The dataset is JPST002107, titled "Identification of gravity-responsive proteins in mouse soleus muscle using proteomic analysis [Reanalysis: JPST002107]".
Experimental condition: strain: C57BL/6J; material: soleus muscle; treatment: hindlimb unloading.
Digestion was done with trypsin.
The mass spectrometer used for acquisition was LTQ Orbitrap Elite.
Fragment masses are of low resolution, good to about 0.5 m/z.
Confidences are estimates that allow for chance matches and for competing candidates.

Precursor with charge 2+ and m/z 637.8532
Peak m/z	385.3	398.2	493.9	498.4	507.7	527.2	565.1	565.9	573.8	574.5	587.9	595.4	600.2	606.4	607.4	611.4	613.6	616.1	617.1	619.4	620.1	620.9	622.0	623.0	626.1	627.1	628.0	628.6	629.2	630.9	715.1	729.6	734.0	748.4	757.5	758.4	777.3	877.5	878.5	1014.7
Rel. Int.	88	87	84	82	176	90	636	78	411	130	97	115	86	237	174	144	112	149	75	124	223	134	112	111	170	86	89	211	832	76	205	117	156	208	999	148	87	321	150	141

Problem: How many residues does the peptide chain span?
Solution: Peptide length = 10 residues.

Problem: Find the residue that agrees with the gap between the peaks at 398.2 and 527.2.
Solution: For a gap of 129.0, the match is glutamate (E), with residue mass 129.0.

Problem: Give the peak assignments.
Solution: b3 = 385.3, y3 = 398.2, b4 = 498.4, y4 = 527.2, b9²⁺ = 565.1, parent-H2O²⁺ = 629.2, b6 = 748.4, y6 = 777.3, b7 = 877.5, b7 iso1 = 878.5, b8 = 1014.7

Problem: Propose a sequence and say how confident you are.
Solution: VREIHLEHNK
Confidence: 98%

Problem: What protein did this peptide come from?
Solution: Asporin (Aspn, Q99MQ4), residues 284 to 293.

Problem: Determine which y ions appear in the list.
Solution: y3, y4 and y6.

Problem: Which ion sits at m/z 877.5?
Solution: m/z 877.5 = b7; the first 7 residues (VREIHLE), charge 1+.